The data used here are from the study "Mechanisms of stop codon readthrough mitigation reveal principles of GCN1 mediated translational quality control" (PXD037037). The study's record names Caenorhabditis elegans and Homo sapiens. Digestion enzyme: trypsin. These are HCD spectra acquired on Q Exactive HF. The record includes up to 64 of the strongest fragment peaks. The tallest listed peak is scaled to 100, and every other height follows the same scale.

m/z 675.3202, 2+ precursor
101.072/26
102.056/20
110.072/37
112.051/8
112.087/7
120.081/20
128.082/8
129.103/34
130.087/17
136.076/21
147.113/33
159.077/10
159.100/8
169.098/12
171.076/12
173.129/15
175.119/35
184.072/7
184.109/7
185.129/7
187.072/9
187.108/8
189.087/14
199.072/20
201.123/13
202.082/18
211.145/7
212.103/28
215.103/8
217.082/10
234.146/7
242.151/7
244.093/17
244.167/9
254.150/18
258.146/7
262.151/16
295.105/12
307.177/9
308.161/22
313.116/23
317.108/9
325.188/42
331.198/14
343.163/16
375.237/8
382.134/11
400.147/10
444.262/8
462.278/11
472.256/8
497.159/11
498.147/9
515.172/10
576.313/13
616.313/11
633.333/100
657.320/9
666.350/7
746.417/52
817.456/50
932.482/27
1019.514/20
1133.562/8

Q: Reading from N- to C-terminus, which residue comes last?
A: Residue: arginine (R).

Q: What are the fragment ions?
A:
m/z 175.119: y1
m/z 262.151: y2
m/z 375.237: y3
m/z 576.313: y5
m/z 633.333: y6
m/z 746.417: y7
m/z 817.456: y8
m/z 932.482: y9
m/z 1019.514: y10
m/z 1133.562: y11
m/z 217.082: b2
m/z 444.262: y4-H2O
m/z 199.072: b2-H2O
m/z 313.116: b3-H2O
m/z 400.147: b4-H2O
m/z 515.172: b5-H2O
m/z 102.056: a1
m/z 189.087: a2
m/z 159.077: internal-DA-CO
m/z 173.129: internal-SI-CO
m/z 184.072: internal-SN-H2O
m/z 185.129: internal-AL
m/z 187.072: internal-DA
m/z 201.123: internal-SI
m/z 202.082: internal-SN
m/z 242.151: internal-ALG
m/z 317.108: internal-NSD
m/z 112.087: Imm-R-NH3

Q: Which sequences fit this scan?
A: ESNSDALGNSISR (very strong, 99%)

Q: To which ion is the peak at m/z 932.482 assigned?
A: At m/z 932.482: y9, corresponding to the last 9 residues (DALGNSISR), charge 1+.

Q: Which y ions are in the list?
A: y1, y2, y3, y5, y6, y7, y8, y9, y10 and y11.

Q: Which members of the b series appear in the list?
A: b2.